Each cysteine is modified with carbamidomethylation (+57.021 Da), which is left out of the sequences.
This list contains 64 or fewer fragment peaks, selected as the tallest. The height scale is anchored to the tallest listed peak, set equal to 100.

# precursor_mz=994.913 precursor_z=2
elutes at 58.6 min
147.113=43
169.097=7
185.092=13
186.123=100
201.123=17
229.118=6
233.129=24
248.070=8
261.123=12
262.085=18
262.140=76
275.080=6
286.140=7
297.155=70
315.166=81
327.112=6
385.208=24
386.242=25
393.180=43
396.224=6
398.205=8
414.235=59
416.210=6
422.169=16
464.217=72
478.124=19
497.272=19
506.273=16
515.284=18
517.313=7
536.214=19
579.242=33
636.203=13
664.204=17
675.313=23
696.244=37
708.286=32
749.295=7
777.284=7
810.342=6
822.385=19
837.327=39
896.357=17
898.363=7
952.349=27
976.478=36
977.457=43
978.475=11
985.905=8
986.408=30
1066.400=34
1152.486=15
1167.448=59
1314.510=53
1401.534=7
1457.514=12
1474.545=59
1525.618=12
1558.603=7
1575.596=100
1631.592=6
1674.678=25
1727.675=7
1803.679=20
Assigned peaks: 147.113 -> y1, 262.140 -> y2, 393.180 -> y3, 464.217 -> y4, 579.242 -> y5, 708.286 -> y6, 837.327 -> y7, 952.349 -> y8, 1066.400 -> y9, 1167.448 -> y10, 1314.510 -> y11, 1474.545 -> y12, 1575.596 -> y13, 1674.678 -> y14, 186.123 -> b2, 315.166 -> b3, 414.235 -> b4, 515.284 -> b5, 675.313 -> b6, 822.385 -> b7, 1152.486 -> b10, 1525.618 -> b13, 1727.675 -> b15, 1457.514 -> y12-NH3, 169.097 -> b2-NH3, 297.155 -> b3-H2O, 396.224 -> b4-H2O, 497.272 -> b5-H2O, 386.242 -> a4, 985.905 -> parent-H2O^2+, 986.408 -> parent-NH3^2+, 201.123 -> int. VT, 229.118 -> int. EV, 262.085 -> int. TC
Call: GKEVTCFTNDEEDAMDK
Chance of being right: 0.99
Calculated monoisotopic mass: 1987.8139 Da; Matched intensity: 74%; Bond coverage: 15 of 16; Precursor neutral mass: 1987.811 Da; Order taken from the database: G1-K2

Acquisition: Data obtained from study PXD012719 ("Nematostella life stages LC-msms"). The specimen is from Nematostella vectensis. Protease for the digest: trypsin. The fragmentation method was HCD, and the measurements were made on Q Exactive.